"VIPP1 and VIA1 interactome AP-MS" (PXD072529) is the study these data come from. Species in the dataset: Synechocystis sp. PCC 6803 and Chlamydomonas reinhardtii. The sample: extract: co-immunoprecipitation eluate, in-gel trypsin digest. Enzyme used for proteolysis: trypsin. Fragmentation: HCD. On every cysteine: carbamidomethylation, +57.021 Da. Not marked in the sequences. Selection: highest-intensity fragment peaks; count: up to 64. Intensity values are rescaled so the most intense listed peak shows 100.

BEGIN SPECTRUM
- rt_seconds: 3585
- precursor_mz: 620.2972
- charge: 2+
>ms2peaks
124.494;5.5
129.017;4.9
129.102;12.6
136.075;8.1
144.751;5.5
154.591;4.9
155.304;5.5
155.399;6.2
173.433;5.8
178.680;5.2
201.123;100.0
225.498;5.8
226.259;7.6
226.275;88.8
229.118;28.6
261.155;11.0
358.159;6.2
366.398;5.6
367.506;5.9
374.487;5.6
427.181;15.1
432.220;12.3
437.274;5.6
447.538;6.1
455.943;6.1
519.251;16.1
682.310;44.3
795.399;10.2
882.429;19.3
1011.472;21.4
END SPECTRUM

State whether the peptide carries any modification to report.
No, nothing to report.

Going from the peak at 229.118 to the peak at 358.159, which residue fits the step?
The residue matching the gap of 129.041 is glutamate (E), residue mass 129.043.

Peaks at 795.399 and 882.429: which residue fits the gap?
The step is 87.030; serine (S) has residue mass 87.032 and matches it.

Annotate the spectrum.
y2 +NK at 261.155, y4 +GN at 432.220, y5 +S at 519.251, y6 +Y at 682.310, y7 +I at 795.399, y8 +S at 882.429, y9 +E at 1011.472, b2 +DI at 229.118, b3 +E at 358.159, y1-H2O at 129.102, b4-H2O at 427.181, a2 at 201.123, Imm-Y at 136.075

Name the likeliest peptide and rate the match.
{"DIESIYSGNNK": "very strong"}